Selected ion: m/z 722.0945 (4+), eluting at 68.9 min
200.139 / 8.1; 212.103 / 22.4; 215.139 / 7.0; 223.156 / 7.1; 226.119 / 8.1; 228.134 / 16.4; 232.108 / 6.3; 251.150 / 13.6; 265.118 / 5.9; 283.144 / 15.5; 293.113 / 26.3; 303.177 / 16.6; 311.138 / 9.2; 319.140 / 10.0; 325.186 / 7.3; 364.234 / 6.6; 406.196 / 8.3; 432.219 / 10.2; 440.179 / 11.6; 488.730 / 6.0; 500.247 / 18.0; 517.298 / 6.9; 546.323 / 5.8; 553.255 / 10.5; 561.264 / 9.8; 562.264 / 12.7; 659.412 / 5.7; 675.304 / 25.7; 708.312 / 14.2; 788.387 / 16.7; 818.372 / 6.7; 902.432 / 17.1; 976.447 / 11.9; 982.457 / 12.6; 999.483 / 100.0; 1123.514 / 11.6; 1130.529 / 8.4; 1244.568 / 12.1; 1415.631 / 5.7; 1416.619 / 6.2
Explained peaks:
| m/z | ion |
|---|---|
| 303.18 | y2 +QR |
| 432.22 | y3 +E |
| 561.26 | y4 +E |
| 675.30 | y5 +N |
| 788.39 | y6 +L |
| 902.43 | y7 +N |
| 999.48 | y8 +P |
| 500.25 | y8(2+) |
| 1130.53 | y9 +M |
| 1244.57 | y10 +N |
| 319.14 | b2 +(+57.02)-FN |
| 562.26 | b4 +KD |
| 818.37 | b6 +QQ |
| 976.45 | b8 +SA |
| 488.73 | b8(2+) |
| 1123.51 | b9 +F |
| 1415.63 | b11 +YE |
| 708.31 | b11(2+) |
| 982.46 | y8-NH3 |
| 553.26 | b9-H2O(2+) |
| 200.14 | internal LN-CO |
| 212.10 | internal PN |
| 228.13 | internal LN |
| 265.12 | internal YE-CO |
| 283.14 | internal FY-CO |
| 293.11 | internal YE |
| 311.14 | internal FY |
| 325.19 | internal PNL |
| 406.20 | internal YEI |
| 440.18 | internal FYE |
Top candidate: (+57.02)-FNKDQQSAFYEILNMPNLNEEQR, 65%

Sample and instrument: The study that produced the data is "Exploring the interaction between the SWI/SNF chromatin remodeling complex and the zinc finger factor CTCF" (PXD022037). The sample was sourced from Homo sapiens. The sample: strain: WiT49; material: cell lysate immunoprecipitate; genotype: CTCF overexpression; treatment: anti-CTCF immunoprecipitation; lysate pretreatment: none. Proteins were cut into peptides with trypsin. Run on Q Exactive HF, fragmented with HCD.